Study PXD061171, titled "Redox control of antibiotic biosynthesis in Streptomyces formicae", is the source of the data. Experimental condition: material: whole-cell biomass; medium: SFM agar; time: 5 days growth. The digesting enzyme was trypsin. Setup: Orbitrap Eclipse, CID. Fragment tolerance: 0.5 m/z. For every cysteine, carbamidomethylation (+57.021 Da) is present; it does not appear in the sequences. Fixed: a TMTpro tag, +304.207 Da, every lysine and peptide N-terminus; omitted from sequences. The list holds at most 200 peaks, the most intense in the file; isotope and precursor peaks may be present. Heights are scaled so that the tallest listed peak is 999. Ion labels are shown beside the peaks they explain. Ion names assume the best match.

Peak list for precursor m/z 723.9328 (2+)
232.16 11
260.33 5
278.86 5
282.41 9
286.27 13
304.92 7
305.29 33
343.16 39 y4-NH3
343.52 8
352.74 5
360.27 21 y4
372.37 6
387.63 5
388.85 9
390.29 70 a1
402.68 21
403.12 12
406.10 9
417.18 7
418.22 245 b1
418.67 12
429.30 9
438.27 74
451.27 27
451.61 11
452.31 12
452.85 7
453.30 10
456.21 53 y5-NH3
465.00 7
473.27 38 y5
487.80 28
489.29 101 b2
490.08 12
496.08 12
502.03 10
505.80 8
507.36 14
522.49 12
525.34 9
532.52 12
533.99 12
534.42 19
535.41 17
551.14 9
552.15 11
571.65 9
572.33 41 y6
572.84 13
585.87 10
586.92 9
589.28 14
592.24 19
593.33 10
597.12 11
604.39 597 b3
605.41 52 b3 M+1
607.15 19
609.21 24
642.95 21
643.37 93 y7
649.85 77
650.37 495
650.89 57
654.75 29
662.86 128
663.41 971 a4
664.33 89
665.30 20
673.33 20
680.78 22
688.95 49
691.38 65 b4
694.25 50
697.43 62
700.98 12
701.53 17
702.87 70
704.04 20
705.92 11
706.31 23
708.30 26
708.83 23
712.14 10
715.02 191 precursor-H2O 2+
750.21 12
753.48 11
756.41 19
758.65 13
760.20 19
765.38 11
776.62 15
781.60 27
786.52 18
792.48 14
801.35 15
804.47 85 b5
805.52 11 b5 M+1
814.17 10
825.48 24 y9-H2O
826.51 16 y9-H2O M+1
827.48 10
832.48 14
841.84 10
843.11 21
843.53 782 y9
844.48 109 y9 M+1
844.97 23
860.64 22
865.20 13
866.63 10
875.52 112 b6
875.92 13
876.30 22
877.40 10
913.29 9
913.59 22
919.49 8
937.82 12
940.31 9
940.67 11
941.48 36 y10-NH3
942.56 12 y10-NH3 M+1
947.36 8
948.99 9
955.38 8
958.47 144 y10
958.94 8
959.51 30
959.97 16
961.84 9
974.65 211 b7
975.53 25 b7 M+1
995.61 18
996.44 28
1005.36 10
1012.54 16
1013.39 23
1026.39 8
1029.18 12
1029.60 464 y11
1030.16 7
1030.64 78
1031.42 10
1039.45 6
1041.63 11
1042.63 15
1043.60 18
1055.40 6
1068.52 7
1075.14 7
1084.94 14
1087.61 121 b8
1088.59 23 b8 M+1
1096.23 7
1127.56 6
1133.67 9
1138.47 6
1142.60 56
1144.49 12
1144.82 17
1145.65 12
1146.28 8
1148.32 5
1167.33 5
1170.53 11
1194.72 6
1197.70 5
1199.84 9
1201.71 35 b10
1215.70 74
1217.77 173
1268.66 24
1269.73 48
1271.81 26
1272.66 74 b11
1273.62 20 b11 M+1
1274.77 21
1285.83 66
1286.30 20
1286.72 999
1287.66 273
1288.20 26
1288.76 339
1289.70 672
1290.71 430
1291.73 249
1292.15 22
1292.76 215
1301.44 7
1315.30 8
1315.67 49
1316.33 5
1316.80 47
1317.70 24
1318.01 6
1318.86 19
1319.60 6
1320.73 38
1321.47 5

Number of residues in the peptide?
The peptide is 12 residues long.

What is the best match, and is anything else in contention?
LADSIAVLGGAR
How sure: 0.99

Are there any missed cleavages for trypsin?
Missed sites: 0.

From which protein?
histidine kinase (KY5_1430c, A0A291Q4I7), residues 210 to 221; the same sequence is also encoded elsewhere (other genes: 1).

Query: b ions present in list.
b1, b2, b3, b4, b5, b6, b7, b8, b10 and b11.